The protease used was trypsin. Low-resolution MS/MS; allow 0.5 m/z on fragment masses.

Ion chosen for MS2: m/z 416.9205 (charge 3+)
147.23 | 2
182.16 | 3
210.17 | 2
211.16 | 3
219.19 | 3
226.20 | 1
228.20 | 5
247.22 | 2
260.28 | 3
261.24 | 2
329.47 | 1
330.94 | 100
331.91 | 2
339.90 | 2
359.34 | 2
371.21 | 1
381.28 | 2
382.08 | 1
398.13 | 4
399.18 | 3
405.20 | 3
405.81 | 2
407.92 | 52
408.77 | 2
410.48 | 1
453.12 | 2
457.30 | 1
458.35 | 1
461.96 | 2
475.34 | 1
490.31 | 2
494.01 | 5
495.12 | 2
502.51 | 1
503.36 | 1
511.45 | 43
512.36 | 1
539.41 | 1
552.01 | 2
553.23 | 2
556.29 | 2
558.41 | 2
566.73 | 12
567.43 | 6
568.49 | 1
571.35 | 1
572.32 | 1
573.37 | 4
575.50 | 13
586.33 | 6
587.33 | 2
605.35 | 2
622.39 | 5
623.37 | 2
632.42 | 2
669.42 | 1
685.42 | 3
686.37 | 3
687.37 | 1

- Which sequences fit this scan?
  VQVQHVANLIK
Assignment confidence: 0.99
Other candidates: none

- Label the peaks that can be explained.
  - 511.45: y9²⁺
- 575.50: y10²⁺
- 566.73: y10-H2O²⁺ or y10-NH3²⁺
- 228.20: b2
- 211.16: b2-NH3
- 260.28: y2
- 558.41: y5
- 461.96: y8²⁺

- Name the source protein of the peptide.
  PCI domain-containing protein (A0A8W8MA47), residues 340 to 350 (not unique: other genes encoding it, 4).

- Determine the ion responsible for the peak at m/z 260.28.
  The peak at m/z 260.28 comes from y2, that is, the last 2 residues (IK), charge 1+.